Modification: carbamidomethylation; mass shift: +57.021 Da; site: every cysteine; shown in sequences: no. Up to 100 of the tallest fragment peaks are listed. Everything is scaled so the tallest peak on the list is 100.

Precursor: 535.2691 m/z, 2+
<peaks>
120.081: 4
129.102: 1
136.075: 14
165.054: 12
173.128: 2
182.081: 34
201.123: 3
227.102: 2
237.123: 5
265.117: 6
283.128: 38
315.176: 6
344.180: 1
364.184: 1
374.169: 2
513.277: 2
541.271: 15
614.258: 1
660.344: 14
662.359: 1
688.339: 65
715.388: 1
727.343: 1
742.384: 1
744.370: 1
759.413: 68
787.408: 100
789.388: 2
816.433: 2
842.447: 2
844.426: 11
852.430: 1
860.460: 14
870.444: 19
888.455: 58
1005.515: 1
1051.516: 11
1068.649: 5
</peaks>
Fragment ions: 182.081 y1, 283.128 y2, 315.176 b3, 541.271 b5, 688.339 b6, 787.408 b7, 888.455 b8, 265.117 y2-H2O, 364.184 y3-H2O, 870.444 b8-H2O, 513.277 a5, 660.344 a6, 759.413 a7, 860.460 a8, 173.128 internal-VT-CO, 201.123 internal-VT, 227.102 internal-PE, 374.169 internal-PEF, 120.081 imm F, 136.075 imm Y
Best hit: TGRPEFVTY (confidence 0.99)
Modified residues: none | Chemical formula: C49H72N12O15 | Calculated monoisotopic mass: 1068.5240 Da | Precursor mass error: -0.3 ppm | Matched intensity: 88% | Bond coverage: 5 of 8 | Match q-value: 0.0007 | Source protein: BCL-6 corepressor (BCOR, Q6W2J9) | Protein positions: 708-716 | Measured neutral mass: 1068.524 Da

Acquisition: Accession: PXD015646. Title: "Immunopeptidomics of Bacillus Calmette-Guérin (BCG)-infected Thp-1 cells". Sample details: organism: Homo sapiens infected with Mycobacterium bovis BCG; strain: THP-1; material: macrophage-like cells (PMA-differentiated); treatment: infection with BCG-GFP; extract: HLA class I-bound peptides (W6/32 immunoprecipitation); fraction: pooled odd HPLC fractions. Protease: none. Spectra were acquired on Orbitrap Fusion Lumos.